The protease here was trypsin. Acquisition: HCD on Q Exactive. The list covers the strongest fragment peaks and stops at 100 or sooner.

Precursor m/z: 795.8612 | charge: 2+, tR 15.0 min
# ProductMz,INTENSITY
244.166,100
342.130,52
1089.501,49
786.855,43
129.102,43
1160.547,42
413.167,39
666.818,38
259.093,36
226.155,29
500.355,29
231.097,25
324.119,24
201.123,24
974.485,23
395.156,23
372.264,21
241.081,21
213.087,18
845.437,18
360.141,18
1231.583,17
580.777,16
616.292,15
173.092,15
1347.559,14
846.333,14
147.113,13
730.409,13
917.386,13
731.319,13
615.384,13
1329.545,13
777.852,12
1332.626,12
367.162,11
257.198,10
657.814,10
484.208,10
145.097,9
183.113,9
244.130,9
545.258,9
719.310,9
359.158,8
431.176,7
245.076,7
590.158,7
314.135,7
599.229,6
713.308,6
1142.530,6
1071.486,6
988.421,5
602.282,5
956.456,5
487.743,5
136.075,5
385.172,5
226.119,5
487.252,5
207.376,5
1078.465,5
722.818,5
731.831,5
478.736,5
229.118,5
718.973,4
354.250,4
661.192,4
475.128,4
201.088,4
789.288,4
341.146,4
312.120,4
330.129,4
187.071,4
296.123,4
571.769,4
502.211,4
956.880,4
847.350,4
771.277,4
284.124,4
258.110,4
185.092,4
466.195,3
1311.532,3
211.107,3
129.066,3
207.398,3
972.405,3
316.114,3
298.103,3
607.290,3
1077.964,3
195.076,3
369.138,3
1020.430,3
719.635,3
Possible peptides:
1) EETAADEDDDKKPK (99%)
Elemental formula: C64H103N17O30
Share of listed intensity explained: 73%
Bond coverage: 12 of 13
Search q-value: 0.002
Precursor neutral mass: 1589.708 Da
Termini: one end was not made by the enzyme
Order not fixed by the main ion series: none
Peak labels: {"y2": 244.166, "b3-H2O": 342.130, "y9": 1089.501, "prec-H2O^2+": 786.855, "y1-H2O": 129.102, "y10": 1160.547, "b4-H2O": 413.167, "y12^2+": 666.818, "b2": 259.093, "y2-H2O": 226.155, "y4": 500.355, "a2": 231.097, "y8": 974.485, "y3": 372.264, "b2-H2O": 241.081, "y7": 845.437, "b3": 360.141, "y11": 1231.583, "y10^2+": 580.777, "y11^2+": 616.292, "TA internal": 173.092, "b12": 1347.559, "y1": 147.113, "y6": 730.409, "y5": 615.384, "b12-H2O": 1329.545, "y12": 1332.626, "KK internal": 257.198, "y12-H2O^2+": 657.814, "b5-H2O": 484.208, "TA-CO internal": 145.097, "DK internal": 244.130, "y9^2+": 545.258, "DDK internal": 359.158, "b4": 431.176, "DE internal": 245.076, "b6-H2O": 599.229, "y10-H2O": 1142.530, "y9-H2O": 1071.486, "y8^2+": 487.743, "DDKK internal": 487.252, "y8-H2O^2+": 478.736, "y3-H2O": 354.250, "DEDD internal": 475.128, "AD internal": 187.071, "y10-H2O^2+": 571.769, "b5": 502.211, "AAD internal": 258.110, "ADE internal": 316.114, "ADE-H2O internal": 298.103, "y11-H2O^2+": 607.290}